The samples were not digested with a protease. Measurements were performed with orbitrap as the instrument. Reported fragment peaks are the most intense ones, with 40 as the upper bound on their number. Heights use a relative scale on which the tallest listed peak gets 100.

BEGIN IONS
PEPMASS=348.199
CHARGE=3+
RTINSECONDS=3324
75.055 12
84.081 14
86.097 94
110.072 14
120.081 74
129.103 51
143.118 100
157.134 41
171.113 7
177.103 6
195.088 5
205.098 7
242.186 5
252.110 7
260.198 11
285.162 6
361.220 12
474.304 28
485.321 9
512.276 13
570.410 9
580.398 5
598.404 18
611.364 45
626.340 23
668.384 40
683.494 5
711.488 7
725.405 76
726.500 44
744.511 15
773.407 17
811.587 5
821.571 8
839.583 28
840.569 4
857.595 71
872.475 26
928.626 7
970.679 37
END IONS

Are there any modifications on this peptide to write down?
No, there is none to report.

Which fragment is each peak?
y3 +RSV	361.220
y4 +I	474.304
y5 +H	611.364
y6 +G	668.384
y7 +G	725.405
y8 +F	872.475
b2 +GI	171.113
a2	143.118
int. FG-CO	177.103
int. GH	195.088
int. FG	205.098
int. GGH	252.110
imm. L/I	86.097
imm. H	110.072
imm. F	120.081

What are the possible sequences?
#1 GIFGGHIRSV (prob. 0.99)

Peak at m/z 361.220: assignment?
m/z 361.220 corresponds to y3, i.e. the last 3 residues (RSV), charge 1+.